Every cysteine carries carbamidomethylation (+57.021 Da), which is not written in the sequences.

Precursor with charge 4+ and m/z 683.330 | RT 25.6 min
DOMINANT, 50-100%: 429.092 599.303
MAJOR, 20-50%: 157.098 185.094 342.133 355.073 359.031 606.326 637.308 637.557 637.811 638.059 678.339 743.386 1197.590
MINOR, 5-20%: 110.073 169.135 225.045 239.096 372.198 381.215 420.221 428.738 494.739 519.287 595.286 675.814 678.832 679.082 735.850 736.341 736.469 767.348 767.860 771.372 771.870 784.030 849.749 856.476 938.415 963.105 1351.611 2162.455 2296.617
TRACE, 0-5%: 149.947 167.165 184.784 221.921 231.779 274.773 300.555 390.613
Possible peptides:
1) PSPVHKDGQNEADSAPEDLHSVGTSR: very likely
Share of listed intensity explained: 61% | Backbone bonds with an ion: 11 of 25 | Source protein: Protein FAM13C (FAM13C, Q8NE31) | Protein positions: 199-224 | Protein's organism: Homo sapiens | Precursor neutral mass: 2729.291 Da
Peak assignments: 110.073 -> imm(H), 157.098 -> a2, 185.094 -> b2, 342.133 -> int PED, 372.198 -> y7++, 381.215 -> b4, 420.221 -> y4, 428.738 -> y8++, 519.287 -> y5, 595.286 -> b11++, 599.303 -> y11++, 606.326 -> y6, 637.308 -> y24++++, 637.557 -> y24++++ isotope, 637.811 -> y24++++ 2nd isotope, 638.059 -> y24++++ 3rd isotope, 678.339 -> y13++, 678.832 -> precursor-H2O++++, 679.082 -> precursor-NH3++++, 735.850 -> y14++, 743.386 -> y7, 767.348 -> b15++, 771.372 -> y15++, 771.870 -> y15++ isotope, 784.030 -> y22+++, 856.476 -> y8, 1197.590 -> y11

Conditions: The sample derives from Homo sapiens. These are HCD spectra.